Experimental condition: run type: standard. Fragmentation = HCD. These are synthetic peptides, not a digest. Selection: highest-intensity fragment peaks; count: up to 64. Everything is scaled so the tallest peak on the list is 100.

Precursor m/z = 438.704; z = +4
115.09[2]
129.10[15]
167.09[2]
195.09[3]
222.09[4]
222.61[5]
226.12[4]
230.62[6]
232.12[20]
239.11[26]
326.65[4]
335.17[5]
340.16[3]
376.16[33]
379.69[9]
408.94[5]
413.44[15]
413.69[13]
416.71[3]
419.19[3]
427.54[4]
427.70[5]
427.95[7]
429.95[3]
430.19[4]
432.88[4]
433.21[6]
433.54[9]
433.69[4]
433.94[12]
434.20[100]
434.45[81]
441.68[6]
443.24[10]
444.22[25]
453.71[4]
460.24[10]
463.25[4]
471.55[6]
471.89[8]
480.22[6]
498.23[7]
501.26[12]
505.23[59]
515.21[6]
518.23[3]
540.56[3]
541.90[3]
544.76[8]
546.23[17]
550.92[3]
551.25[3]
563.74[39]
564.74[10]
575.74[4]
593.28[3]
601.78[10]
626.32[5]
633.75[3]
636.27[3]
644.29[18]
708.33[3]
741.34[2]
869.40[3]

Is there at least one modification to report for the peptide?
Yes. To report: carbamidomethylation on C10 and carbamidomethylation on C13.

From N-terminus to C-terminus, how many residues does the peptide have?
Residue count: 15.

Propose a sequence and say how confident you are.
THTGTKPFGC[+57.0215]SDC[+57.0215]RK (99%)

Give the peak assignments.
y(1)-H2O = 129.10, y(3)(2+) = 232.12, b(2) = 239.11, b(3) = 340.16, y(9)(3+) = 376.16, y(14)(4+) = 413.44, y(14)(4+) 13C = 413.69, precursor-H2O(4+) = 434.20, precursor-NH3(4+) = 434.45, y(7)(2+) = 441.68, y(3) = 463.25, y(12)(3+) = 471.55, y(12)(3+) 13C = 471.89, b(5)-H2O = 480.22, b(5) = 498.23, y(13)(3+) = 505.23, y(8)(2+) = 515.21, y(14)(3+) = 550.92, y(14)(3+) 13C = 551.25, y(9)(2+) = 563.74, b(6) = 626.32, b(12)-H2O(2+) = 636.27